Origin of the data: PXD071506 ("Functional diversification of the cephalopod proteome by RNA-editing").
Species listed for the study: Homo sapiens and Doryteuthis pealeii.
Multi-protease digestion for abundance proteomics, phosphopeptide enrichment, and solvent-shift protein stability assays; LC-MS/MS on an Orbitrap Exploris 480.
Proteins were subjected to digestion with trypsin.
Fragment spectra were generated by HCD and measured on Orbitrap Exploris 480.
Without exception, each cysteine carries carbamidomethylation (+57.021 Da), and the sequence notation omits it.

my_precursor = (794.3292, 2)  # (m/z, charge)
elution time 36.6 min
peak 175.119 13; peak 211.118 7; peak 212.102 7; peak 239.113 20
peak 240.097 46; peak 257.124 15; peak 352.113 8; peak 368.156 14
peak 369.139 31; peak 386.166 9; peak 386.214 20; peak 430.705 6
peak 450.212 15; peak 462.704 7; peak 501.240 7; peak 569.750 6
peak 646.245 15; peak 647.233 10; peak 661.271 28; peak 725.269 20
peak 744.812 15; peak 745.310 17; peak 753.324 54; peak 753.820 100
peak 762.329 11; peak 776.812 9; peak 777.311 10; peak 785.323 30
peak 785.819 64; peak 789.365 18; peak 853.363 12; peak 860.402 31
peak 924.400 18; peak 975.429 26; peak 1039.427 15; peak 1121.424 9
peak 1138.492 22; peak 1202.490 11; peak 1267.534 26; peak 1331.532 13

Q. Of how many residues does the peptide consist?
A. Its length is 12 residues.

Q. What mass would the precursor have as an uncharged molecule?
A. 1586.644 Da, where the mass equals 2 times (m/z − 1.00728).

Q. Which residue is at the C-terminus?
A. R (arginine).

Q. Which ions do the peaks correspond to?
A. y1+ +R = 175.119, y3+ +QM[+15.9949] = 450.212, y5+ +CD = 725.269, y6+ +K = 853.363, y7+ +A = 924.400, y7++ = 462.704, y8+ +D = 1039.427, y9+ +Y = 1202.490, y10+ +E = 1331.532, b2+ +QQ = 257.124, b3+ +E = 386.166, y3-CH4SO+ = 386.214, y4-CH4SO+ = 501.240, y5-CH4SO+ = 661.271, y6-CH4SO+ = 789.365, y7-CH4SO+ = 860.402, y7-CH4SO++ = 430.705, y8-CH4SO+ = 975.429, y9-CH4SO+ = 1138.492, y10-CH4SO+ = 1267.534, b2-H2O+ = 239.113, b2-NH3+ = 240.097, b3-H2O+ = 368.156, b3-NH3+ = 369.139, b5-H2O+ = 646.245, b5-NH3+ = 647.233, b9-NH3+ = 1121.424, precursor-CH4SO++ = 762.329, precursor-H2O++ = 785.323, precursor-NH3++ = 785.819

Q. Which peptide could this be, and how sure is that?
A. QQEYDAKCDQM[+15.9949]R, probability 0.99

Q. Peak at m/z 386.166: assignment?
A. The peak at m/z 386.166 is b3+: the first 3 residues (QQE), charge 1+.

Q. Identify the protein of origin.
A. 60 kDa neurofilament protein (Q01240, Doryteuthis pealeii), residues 311 to 322; number of other genes with the same peptide: 2.